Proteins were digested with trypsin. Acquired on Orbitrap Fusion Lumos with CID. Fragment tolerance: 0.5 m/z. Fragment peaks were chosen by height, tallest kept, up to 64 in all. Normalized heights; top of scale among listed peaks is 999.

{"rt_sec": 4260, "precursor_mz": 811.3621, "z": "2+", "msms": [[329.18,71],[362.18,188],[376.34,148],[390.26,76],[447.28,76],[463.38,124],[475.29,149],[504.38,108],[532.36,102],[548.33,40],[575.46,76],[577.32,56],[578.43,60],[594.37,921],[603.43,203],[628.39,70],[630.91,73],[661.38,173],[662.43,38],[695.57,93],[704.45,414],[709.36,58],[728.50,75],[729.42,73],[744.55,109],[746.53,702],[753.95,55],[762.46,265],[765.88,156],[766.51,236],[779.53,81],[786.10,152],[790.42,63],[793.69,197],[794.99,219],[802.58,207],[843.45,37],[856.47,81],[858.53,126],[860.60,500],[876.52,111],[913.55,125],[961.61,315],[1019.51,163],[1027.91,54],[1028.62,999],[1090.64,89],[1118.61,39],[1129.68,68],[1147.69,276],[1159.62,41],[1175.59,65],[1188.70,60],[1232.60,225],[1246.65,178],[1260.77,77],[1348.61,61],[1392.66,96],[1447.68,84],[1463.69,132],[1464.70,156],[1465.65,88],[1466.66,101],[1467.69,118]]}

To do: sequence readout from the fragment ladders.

For precursor m/z 811.3621 and charge 2+: neutral mass 1620.710 Da.

y series, C-terminal end first, starting from the mass of water plus a proton (19.018):
y ion 594.37: +575.35 = a gap (residues unknown)
y ion 709.36: +114.99 = D
y ion 856.47: +147.11 = F
y ion 1019.51: +163.04 = Y
y ion 1118.61: +99.10 = V
y ion 1175.59: +56.98 = G
y ion 1232.60: +57.01 = G
The gap from the last y ion to the whole peptide (MH+) is 389.12, which corresponds to C(+57.02) with the terminal +229.16

Reading the b ions from the N-terminus, with a proton (1.007) as the start:
b1 390.26: +389.25 = C(+57.02) with the terminal +229.16
b2 447.28: +57.02 = G
b3 504.38: +57.10 = G
b4 603.43: +99.05 = V
b5 766.51: +163.08 = Y
b6 913.55: +147.04 = F
b7 1028.62: +115.07 = D
b8 1188.70: +160.08 = C(+57.02)
b9 1348.61: +159.91 = C(+57.02)
b10 1447.68: +99.07 = V
Taking water and the last b ion from MH+ leaves 156.03 = R

The peptide (tmt)-C(cam)GGVYFDC(cam)C(cam)VR is the match, with a theoretical mass of 1620.705 Da.

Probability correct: 0.99
Peak assignments: 1028.62 -> b7; 594.37 -> y4; 766.51 -> b5; 1232.60 -> y10; 802.58 -> parent-H2O^2; 603.43 -> b4; 362.18 -> a1; 1019.51 -> y7; 913.55 -> b6; 504.38 -> b3; 1447.68 -> b10; 856.47 -> y6; 575.46 -> a4; 447.28 -> b2; 390.26 -> b1; 1175.59 -> y9; 1348.61 -> b9; 1188.70 -> b8; 709.36 -> y5; 577.32 -> y4-NH3; 1118.61 -> y8